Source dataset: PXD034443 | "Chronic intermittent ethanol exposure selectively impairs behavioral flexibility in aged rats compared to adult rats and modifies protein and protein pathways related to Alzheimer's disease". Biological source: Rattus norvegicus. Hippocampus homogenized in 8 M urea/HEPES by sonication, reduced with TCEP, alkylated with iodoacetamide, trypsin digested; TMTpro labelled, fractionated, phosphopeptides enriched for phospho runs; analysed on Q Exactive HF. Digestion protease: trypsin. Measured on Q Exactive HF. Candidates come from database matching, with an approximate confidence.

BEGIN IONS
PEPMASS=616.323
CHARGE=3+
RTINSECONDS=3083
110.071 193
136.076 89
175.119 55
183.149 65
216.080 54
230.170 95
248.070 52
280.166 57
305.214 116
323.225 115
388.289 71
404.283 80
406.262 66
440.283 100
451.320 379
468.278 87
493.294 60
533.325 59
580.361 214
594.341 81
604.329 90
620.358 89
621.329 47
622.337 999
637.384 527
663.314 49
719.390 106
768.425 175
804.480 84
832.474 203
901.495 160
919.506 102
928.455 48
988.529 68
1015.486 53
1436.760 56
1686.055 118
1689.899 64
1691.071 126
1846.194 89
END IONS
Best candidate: [TMTpro]-TSEPLSC[Carbamidomethyl]MGEK[TMTpro] (firm, 99%)
Modified residues: a TMTpro tag on the N-terminus, carbamidomethylation on C7 and a TMTpro tag on K11 | Molecular formula: C65[13C]14H133N15[15N]4O26S2 | Monoisotopic mass: 1845.9462 Da | Matched intensity: 67% | Cleavages seen: 10 of 10 | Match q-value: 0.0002 | Protein: NAC alpha domain containing (Nacad, A0ABK0L8A8) | Residues: 1149-1159 | Taxon: Rattus norvegicus | Residues whose order the peaks leave open: none
Fragment matches:
  248.070 int. SC[Carbamidomethyl]
  305.214 whole tag
  406.262 b1
  451.320 y1
  493.294 b2
  580.361 y2
  594.341 a3
  604.329 b3-H2O
  620.358 y3-NH3
  622.337 b3
  637.384 y3
  719.390 b4
  768.425 y4
  804.480 a5
  832.474 b5
  901.495 b6-H2O
  919.506 b6
  928.455 y5
  1015.486 y6